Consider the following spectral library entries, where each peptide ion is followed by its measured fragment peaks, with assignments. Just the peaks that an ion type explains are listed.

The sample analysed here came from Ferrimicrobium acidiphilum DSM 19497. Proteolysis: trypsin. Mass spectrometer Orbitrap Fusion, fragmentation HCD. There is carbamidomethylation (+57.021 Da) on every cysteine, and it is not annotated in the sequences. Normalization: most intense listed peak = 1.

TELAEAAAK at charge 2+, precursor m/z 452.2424
185.128 / 0.06 int(LA); 203.103 / 0.63 a2+; 218.150 / 0.07 y2+; 231.098 / 0.64 b2+; 344.180 / 0.09 b3+
360.224 / 0.11 y4+; 489.268 / 0.13 y5+; 560.305 / 0.51 y6+; 673.390 / 1.00 y7+; 784.426 / 0.07 y8-H2O+
802.424 / 0.10 y8+
Confidence: very high

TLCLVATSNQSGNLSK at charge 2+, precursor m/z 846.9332
187.143 / 0.07 a2+; 215.140 / 0.05 b2+; 234.145 / 0.07 y2+; 246.127 / 0.09 int(LC-CO); 274.121 / 0.09 int(LC)
373.189 / 0.12 int(CLV); 375.168 / 0.19 b3+; 470.245 / 0.06 b4-H2O+; 488.254 / 0.17 b4+; 518.296 / 0.06 y5+
569.316 / 0.11 b5-H2O+; 587.324 / 0.15 b5+; 605.329 / 0.10 y6+; 640.349 / 0.08 b6-H2O+; 658.358 / 0.05 b6+
733.391 / 0.06 y7+; 739.869 / 0.08 y14++; 934.458 / 0.32 y9+; 1035.507 / 0.53 y10+; 1088.542 / 0.13 b10+
1089.518 / 0.12 y11-NH3+; 1106.543 / 1.00 y11+; 1205.612 / 0.46 y12+; 1318.700 / 0.19 y13+; 1478.725 / 0.11 y14+
Confidence: very high

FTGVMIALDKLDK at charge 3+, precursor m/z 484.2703
129.102 / 0.15 y1-H2O+; 130.086 / 0.04 y1-NH3+; 147.113 / 0.04 y1+; 157.097 / 0.05 int(GV); 217.137 / 0.16 int(MI-CO)
221.128 / 0.54 a2+; 231.114 / 0.07 b2-H2O+; 245.132 / 0.05 int(MI); 249.123 / 0.18 b2+; 258.145 / 0.17 int(TGV)
262.139 / 0.07 y2+; 288.137 / 0.25 b3-H2O+; 366.218 / 0.04 y6++; 375.225 / 0.06 y3+; 389.186 / 0.07 int(TGVM)
401.221 / 0.04 int(GVMI); 401.736 / 0.06 y7++; 405.219 / 0.03 b4+; 458.281 / 0.10 y8++; 478.600 / 0.05 precursor-NH3+++
503.319 / 0.10 y4+; 523.800 / 0.26 y9++; 524.302 / 0.27 y9++ iso1; 536.259 / 0.04 b5+; 573.330 / 0.05 y10++
573.832 / 0.05 y10++ iso1; 601.845 / 0.45 y11++; 618.346 / 0.19 y5+; 652.369 / 0.22 y12++; 652.869 / 0.25 y12++ iso1
731.432 / 0.36 y6+; 784.463 / 0.05 y7-H2O+; 802.468 / 1.00 y7+; 915.551 / 0.49 y8+; 1046.591 / 0.33 y9+
Confidence: very high